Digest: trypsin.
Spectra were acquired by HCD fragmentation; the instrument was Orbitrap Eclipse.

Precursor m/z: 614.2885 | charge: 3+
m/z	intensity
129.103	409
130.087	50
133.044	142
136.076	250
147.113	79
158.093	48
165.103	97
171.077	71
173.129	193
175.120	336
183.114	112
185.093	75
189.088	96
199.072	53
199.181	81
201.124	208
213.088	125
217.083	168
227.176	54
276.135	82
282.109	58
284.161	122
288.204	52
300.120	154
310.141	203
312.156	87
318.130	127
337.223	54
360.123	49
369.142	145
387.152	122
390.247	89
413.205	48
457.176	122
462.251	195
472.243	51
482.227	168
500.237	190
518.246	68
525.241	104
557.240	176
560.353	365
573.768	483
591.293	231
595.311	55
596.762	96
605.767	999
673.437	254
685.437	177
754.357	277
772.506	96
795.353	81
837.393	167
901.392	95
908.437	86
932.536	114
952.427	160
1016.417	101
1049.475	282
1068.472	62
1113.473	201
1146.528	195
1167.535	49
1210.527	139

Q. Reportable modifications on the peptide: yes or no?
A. Yes, it bears oxidation on M10 and propionamide on C13.

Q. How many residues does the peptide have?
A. 15 residues.

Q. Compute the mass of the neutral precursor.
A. M = (m/z − 1.00728) × 3 = 1839.844 Da.

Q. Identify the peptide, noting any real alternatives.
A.
1. ISETSLPPDM[+15.9949]YEC[+71.0371]LR	high, 90%

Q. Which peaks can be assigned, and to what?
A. 605.767 -> y9++, 573.768 -> y9-CH4SO++, 175.120 -> y1, 1049.475 -> y8-CH4SO, 754.357 -> y5, 136.076 -> imm Y, 591.293 -> y4, 201.124 -> b2, 310.141 -> int(PPD), 1113.473 -> y8, 1146.528 -> y9-CH4SO, 462.251 -> y3, 173.129 -> a2, 500.237 -> b5-H2O, 557.240 -> y8++, 217.083 -> int(SE), 837.393 -> y6-CH4SO, 952.427 -> y7-CH4SO, 300.120 -> int(SET-H2O), 1210.527 -> y9, 318.130 -> int(SET), 213.088 -> int(PD), 457.176 -> int(PPDM[+15.9949]), 183.114 -> b2-H2O, 525.241 -> y8-CH4SO++, 1016.417 -> y7, 189.088 -> int(TS), 596.762 -> y9-H2O++, 901.392 -> y6, 312.156 -> b3-H2O, 185.093 -> int(PD-CO), 171.077 -> int(TS-H2O), 518.246 -> b5, 199.072 -> int(SE-H2O), 288.204 -> y2, 360.123 -> int(PDM[+15.9949]), 158.093 -> y1-NH3, 413.205 -> b4-H2O

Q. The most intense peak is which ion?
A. m/z 605.767: y9++, the last 9 residues (PPDMYECLR), charge 2+.